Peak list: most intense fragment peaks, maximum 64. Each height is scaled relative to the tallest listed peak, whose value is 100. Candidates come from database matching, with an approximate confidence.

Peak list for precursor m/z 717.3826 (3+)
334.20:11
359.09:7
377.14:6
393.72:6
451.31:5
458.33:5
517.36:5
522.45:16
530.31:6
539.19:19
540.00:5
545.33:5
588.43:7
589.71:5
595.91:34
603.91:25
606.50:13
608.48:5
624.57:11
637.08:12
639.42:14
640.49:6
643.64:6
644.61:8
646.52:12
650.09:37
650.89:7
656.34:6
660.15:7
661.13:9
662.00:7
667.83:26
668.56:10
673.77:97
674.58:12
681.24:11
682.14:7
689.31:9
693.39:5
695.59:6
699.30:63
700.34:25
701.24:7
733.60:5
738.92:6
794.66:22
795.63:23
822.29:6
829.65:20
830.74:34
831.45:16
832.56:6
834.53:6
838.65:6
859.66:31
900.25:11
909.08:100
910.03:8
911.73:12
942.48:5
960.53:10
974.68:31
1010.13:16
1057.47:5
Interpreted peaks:
mz,ion
334.20,y3 +MAL
960.53,y10
517.36,b2 +[TMTpro]-VI
646.52,b3 +E
733.60,b4 +S
834.53,b5 +T
595.91,b8++ +QDL
624.57,b9++ +G
738.92,b11++ +ND
795.63,b12++ +L
830.74,b13++ +A
859.66,b14++ +G
909.08,b15++ +V
974.68,b16++ +M
1010.13,b17++ +A
900.25,b15-H2O++
Candidate sequences:
1. [TMTpro]-VIESTQDLGNDLAGVMAL (highly likely)
Modifications: a TMTpro tag on the N-terminus; Calculated mass: 2149.1261 Da; Intensity explained: 35%; Backbone bonds with an ion: 13 of 17; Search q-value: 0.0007; Protein: Spectrin beta chain, non-erythrocytic 1 (SPTBN1, Q01082); Residues the ladder does not order: V1-I2, Q6-L8, N10-D11

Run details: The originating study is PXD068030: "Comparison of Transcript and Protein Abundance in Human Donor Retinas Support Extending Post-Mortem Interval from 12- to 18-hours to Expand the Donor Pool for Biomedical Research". The sample is from Homo sapiens. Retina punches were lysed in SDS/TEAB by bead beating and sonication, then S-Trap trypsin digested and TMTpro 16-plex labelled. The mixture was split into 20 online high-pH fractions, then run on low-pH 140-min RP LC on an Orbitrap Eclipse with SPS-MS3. Conditions of this sample: material: retina (macular punch inferior to fovea); mixed in multiplex: post-mortem interval 12 h and 18 h, 7 donors; fraction: high pH fraction 25% acetonitrile. Proteins were proteolysed with trypsin. The instrument in this experiment was Orbitrap Eclipse; ions were fragmented by CID. Fragment masses are of low resolution, good to about 0.5 m/z.